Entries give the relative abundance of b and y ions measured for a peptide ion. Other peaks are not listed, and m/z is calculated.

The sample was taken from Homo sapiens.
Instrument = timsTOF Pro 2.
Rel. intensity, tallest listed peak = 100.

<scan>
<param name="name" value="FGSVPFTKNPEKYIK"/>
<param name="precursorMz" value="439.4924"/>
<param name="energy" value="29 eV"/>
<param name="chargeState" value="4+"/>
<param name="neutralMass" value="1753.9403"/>
<mz>891.493 777.451 775.932 682.882 680.398 634.356 551.355 423.260</mz>
<intensity>37.1 38.2 5.1 100.0 29.8 53.4 42.7 60.1</intensity>
<ann>"y7" "y6" "y13^2" "y11^2" "y5" "y10^2" "y4" "y3"</ann>
</scan>

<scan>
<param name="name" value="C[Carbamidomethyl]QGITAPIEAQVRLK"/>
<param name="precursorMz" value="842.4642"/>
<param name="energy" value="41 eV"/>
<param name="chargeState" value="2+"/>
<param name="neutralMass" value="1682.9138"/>
<mz>1225.726 1124.679 1053.641 843.505 643.425 631.287 560.250 346.118</mz>
<intensity>29.2 56.6 11.5 76.1 80.5 100.0 74.3 96.5</intensity>
<ann>"y11" "y10" "y9" "y7" "y5" "b6" "b5" "b3"</ann>
</scan>

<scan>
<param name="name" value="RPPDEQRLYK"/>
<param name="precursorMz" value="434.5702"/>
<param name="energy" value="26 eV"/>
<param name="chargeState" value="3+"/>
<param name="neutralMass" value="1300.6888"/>
<mz>1145.595 1048.542 723.342 707.420 595.283 578.299 573.301 496.767 466.241 440.225 418.735 354.214</mz>
<intensity>58.5 53.4 39.0 75.4 61.0 64.4 77.1 98.3 100.0 48.3 97.5 66.1</intensity>
<ann>"y9" "y8" "b6" "y5" "b5" "b9^2" "y9^2" "b8^2" "b4" "b7^2" "y6^2" "y5^2"</ann>
</scan>

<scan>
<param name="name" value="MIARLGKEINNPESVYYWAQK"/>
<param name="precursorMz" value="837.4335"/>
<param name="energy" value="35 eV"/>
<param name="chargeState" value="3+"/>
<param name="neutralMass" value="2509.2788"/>
<mz>1466.778 1384.653 1270.610 1173.557 1133.584 1044.515 1012.597 990.006 899.513 858.414 826.943 749.852 733.893 669.372 635.809 620.845 563.824</mz>
<intensity>7.5 85.8 43.3 97.5 65.8 82.5 54.2 63.3 43.3 84.2 75.8 73.3 81.7 58.3 87.5 100.0 72.5</intensity>
<ann>"b13" "y11" "y10" "y9" "y19^2" "y8" "b9" "b17^2" "b8" "y6" "b15^2" "y12^2" "b13^2" "b12^2" "y10^2" "b11^2" "b10^2"</ann>
</scan>

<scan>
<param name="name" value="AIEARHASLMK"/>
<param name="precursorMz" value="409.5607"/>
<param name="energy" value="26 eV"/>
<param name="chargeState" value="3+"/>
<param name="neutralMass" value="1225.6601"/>
<mz>1042.546 949.521 836.437 749.405 678.368 578.319 541.309 521.777 478.269 457.255 418.722 391.237 339.688 314.171 278.153</mz>
<intensity>22.8 26.7 43.1 17.2 50.0 55.2 23.7 100.0 31.5 30.6 56.4 26.7 58.2 58.6 45.3</intensity>
<ann>"y9" "b9" "b8" "b7" "b6" "y10^2" "b5" "y9^2" "y4" "y8^2" "b8^2" "y3" "b6^2" "b3" "y2"</ann>
</scan>

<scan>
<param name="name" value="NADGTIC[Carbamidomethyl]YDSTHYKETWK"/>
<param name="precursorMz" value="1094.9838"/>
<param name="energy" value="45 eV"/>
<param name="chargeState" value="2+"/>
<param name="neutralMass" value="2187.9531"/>
<mz>1617.700 1457.670 1179.579 1097.420 434.240 358.136</mz>
<intensity>8.7 43.3 53.9 64.4 100.0 98.1</intensity>
<ann>"y12" "y11" "y9" "b10" "y3" "b4"</ann>
</scan>

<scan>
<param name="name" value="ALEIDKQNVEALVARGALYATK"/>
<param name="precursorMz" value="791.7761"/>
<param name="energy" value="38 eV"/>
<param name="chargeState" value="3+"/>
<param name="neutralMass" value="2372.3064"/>
<mz>1575.885 1324.711 1211.627 1140.589 1114.108 1095.100 1063.584 1049.610 1030.579 1028.065 974.037 950.542 946.534 912.479 825.962 798.436 788.446 723.404 712.393 681.891 670.377 617.369 606.317 595.345 581.851 456.743 427.255 319.198 248.160</mz>
<intensity>38.3 61.7 21.4 14.9 5.8 38.3 80.5 50.6 83.8 57.1 37.0 41.6 74.7 37.7 74.0 58.4 100.0 58.4 45.5 57.1 26.6 20.1 51.3 43.5 51.3 69.5 61.0 57.8 70.1</intensity>
<ann>"y15" "b12" "b11" "b10" "b21^2" "y20^2" "b20^2" "y10" "y19^2" "b19^2" "y18^2" "y9" "b18^2" "b8" "b15^2" "b7" "y15^2" "y7" "b13^2" "y13^2" "b6" "y12^2" "b11^2" "y5" "y11^2" "b8^2" "b4" "y3" "y2"</ann>
</scan>

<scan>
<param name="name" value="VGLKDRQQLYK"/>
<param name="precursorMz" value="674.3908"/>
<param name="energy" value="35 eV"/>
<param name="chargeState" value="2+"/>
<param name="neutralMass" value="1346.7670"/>
<mz>1201.669 1078.600 1038.605 950.505 925.521 835.478 797.463 669.404 513.303 423.260 310.176 270.181</mz>
<intensity>54.1 41.8 94.5 100.0 41.1 56.8 54.1 35.6 59.6 54.1 30.8 68.5</intensity>
<ann>"b10" "y8" "b9" "y7" "b8" "y6" "b7" "b6" "b5" "y3" "y2" "b3"</ann>
</scan>

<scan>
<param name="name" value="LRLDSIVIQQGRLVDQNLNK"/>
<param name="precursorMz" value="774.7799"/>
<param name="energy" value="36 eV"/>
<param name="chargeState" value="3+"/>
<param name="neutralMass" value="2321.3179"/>
<mz>1088.614 1031.592 1027.074 975.050 918.029 913.018 910.572 853.999 797.488 796.486 763.426 746.952 698.420 616.341 498.303 383.277 261.156</mz>
<intensity>46.3 88.4 76.9 84.3 96.7 50.4 96.7 37.2 85.1 24.8 74.4 62.8 100.0 85.9 76.0 68.6 43.8</intensity>
<ann>"b19^2" "b18^2" "y18^2" "b17^2" "b16^2" "y16^2" "b8" "b15^2" "b7" "b14^2" "y13^2" "b13^2" "b6" "y5" "b4" "b3" "y2"</ann>
</scan>